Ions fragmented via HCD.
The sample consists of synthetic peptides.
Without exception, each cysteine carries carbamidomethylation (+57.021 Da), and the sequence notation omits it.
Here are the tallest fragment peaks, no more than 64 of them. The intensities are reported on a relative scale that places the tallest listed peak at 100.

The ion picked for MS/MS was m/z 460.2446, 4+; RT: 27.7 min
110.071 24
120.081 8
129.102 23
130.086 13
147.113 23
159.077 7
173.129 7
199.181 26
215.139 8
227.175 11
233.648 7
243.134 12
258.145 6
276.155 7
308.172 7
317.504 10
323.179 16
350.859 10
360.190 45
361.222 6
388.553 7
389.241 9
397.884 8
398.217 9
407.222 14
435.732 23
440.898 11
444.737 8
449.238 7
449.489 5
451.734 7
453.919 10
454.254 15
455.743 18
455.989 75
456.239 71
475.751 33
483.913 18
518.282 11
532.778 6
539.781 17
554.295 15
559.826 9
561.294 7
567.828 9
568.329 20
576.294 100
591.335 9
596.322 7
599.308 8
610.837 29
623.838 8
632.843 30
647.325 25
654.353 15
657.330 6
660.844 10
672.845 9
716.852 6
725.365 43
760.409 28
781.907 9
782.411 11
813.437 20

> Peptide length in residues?
Length: 15 residues.

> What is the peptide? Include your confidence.
HRTVFTAHQLEELEK 99%

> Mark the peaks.
y1 (147.113); y2 (276.155); y3 (389.241); y4 (518.282); y5 (647.325); y6 (760.409); y7 2+ (444.737); y10 2+ (599.308); y11 2+ (672.845); b7 (813.437); b7 2+ (407.222); b8 2+ (475.751); b8 3+ (317.504); b9 2+ (539.781); b9 3+ (360.190); b10 2+ (596.322); b10 3+ (397.884); b11 2+ (660.844); b11 3+ (440.898); b12 2+ (725.365); b12 3+ (483.913); b13 2+ (781.907); y1-H2O (129.102); y1-NH3 (130.086); y2-H2O (258.145); y7-H2O 2+ (435.732); b7-H2O 2+ (398.217); b12-NH3 2+ (716.852); p-H2O 4+ (455.743); p-NH3 4+ (455.989); internal LE-CO (215.139); internal LE (243.134); internal TVFT (449.238); Imm-H (110.071); Imm-F (120.081); p-NH3 4+ 13C (456.239); b13 2+ 13C (782.411)